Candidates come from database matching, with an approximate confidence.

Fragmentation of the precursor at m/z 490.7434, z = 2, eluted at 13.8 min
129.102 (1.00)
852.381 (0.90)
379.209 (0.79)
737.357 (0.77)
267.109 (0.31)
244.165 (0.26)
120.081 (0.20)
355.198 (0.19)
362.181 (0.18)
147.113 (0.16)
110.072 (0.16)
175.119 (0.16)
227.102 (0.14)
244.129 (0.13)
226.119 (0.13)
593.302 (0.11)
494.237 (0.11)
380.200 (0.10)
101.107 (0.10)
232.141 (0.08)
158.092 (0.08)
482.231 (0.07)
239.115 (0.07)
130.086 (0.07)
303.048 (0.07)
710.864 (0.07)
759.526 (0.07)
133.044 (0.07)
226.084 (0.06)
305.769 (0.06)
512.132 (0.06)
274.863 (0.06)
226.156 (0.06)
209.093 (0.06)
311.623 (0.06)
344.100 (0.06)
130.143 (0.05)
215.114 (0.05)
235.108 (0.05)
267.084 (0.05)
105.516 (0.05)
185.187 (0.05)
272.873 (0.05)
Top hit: KDGSVDFGR
ID confidence: 99%
Modifications: none | Source protein: Fibrinogen beta chain (LOC106578170, A0A1S3NAJ7) | Protein positions: 282-290 | Observed mass: 979.472 Da | Residues whose order the peaks leave open: G3-S4
Fragment ions:
175.12	y1
232.14	y2
379.21	y3
494.24	y4
593.30	y5
737.36	y7
852.38	y8
244.13	b2
158.09	y1-NH3
215.11	y2-NH3
362.18	y3-NH3
226.12	b2-H2O
227.10	b2-NH3
101.11	a1
482.23	parent-NH3^2
120.08	imm F

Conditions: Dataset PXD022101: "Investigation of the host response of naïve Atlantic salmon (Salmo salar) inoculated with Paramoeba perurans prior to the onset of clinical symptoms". The origin of the sample is Salmo salar. Recorded for this sample: material: blood serum. Digestion: trypsin. Fragmentation by HCD; spectra measured on Q Exactive.